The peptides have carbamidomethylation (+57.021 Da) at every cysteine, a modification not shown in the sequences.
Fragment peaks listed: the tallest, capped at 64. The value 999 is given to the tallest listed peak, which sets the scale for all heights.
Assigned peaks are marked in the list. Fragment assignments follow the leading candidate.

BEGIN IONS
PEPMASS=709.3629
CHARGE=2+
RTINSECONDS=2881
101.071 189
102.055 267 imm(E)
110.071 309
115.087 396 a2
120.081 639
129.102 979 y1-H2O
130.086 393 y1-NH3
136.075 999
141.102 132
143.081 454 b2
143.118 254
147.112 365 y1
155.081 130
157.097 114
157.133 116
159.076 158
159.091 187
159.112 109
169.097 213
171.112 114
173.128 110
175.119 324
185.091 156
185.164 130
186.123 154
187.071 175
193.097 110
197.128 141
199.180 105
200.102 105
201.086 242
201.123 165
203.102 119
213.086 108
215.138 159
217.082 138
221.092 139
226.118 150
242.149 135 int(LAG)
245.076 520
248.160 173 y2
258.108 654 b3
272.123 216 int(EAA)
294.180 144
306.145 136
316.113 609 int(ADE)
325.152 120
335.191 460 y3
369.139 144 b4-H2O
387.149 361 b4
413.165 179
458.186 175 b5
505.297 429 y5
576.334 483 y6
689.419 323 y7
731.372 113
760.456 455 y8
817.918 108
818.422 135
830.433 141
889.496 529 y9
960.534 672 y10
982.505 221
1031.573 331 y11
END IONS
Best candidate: AADEAAEALAGLSTK (very strong)
Modified residues: none
Molecular formula: C59H100N16O24
Monoisotopic mass: 1416.7096 Da
Intensity explained: 52%

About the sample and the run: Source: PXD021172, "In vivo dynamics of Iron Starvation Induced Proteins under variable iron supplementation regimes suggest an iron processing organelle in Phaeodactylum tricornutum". Sample organism: Phaeodactylum tricornutum. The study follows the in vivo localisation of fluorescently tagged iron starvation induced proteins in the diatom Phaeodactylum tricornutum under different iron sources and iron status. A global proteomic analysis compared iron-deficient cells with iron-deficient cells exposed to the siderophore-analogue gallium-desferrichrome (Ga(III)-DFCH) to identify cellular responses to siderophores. Sample conditions: material: cells. Digest: trypsin. Measurements were performed with Q Exactive Plus as the instrument.